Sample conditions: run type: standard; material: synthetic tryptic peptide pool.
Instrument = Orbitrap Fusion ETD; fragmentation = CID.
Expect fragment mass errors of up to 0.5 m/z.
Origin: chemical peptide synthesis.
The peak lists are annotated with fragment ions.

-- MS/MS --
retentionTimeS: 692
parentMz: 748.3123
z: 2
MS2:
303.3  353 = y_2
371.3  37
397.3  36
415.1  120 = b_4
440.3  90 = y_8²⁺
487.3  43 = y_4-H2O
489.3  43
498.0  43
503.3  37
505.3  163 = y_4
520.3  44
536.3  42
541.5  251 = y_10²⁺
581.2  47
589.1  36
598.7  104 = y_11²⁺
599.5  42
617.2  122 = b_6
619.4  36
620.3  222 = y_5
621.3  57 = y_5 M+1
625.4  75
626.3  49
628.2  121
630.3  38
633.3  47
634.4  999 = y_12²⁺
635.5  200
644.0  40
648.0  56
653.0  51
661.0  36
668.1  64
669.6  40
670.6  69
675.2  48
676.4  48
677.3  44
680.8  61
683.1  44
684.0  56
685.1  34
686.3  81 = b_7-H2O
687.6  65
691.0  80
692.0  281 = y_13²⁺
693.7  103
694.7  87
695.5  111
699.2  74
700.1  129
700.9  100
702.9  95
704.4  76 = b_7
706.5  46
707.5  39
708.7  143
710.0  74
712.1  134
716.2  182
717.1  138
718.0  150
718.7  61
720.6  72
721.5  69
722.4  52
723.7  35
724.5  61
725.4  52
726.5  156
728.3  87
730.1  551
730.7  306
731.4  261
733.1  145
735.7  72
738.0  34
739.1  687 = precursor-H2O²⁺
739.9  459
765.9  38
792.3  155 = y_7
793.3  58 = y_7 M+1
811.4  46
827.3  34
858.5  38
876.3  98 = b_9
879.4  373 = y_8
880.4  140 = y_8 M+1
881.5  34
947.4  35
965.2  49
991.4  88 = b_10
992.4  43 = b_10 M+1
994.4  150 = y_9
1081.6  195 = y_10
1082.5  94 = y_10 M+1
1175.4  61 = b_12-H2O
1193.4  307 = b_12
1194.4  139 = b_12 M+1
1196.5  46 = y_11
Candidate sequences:
* LDADSDSGDDSDKR [99%]
PTMs: none | Chemical formula: C56H90N18O30 | Calculated mass: 1494.6070 Da | Error: +2.0 ppm | Intensity explained: 48% | Bonds covered: 10 of 13 | Observed mass: 1494.610 Da | Order not fixed by the main ion series: G8-D9, S11-D12, K13-R14